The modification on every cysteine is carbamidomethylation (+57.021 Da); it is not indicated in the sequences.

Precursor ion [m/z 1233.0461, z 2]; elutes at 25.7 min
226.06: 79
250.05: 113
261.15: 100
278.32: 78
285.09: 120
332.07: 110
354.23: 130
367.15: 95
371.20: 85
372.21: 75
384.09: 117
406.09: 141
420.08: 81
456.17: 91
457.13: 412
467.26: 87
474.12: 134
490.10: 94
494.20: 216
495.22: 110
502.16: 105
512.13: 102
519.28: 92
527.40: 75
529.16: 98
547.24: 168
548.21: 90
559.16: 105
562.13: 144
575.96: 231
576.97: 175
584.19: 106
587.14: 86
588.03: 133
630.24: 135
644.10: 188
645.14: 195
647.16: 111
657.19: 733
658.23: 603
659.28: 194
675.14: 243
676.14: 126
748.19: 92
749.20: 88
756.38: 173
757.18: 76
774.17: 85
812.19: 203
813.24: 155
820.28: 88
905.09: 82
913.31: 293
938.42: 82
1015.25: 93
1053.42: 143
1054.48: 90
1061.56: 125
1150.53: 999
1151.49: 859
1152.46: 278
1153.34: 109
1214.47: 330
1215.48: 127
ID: QTEDMGELESMPQQLEETQNK
ID confidence: very likely
Lower-ranked matches: -
PTMs: none
Calculated mass: 2464.0734 Da
Precursor mass error: +1.7 ppm
Matched intensity: 18%
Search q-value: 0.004
Source protein: Protein claret segregational (ncd, P20480)
Protein's organism: Drosophila melanogaster
Fragment annotation:
mz,ion
261.15,y2
371.20,y3-18
456.17,b4-18
457.13,b4-17
474.12,b4
490.10,y4
587.14,b5-18
644.10,b6-18
645.14,b6-17
748.19,y6
774.17,b7-17
1214.47,y10
1215.48,y10 13C

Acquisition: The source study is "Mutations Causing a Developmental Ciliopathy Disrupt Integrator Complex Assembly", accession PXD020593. Species in the dataset: Drosophila melanogaster and Homo sapiens. The sample: strain: S2. The protease used was trypsin. The mass spectrometer was Orbitrap Fusion. Low-resolution MS/MS; allow 0.5 m/z on fragment masses.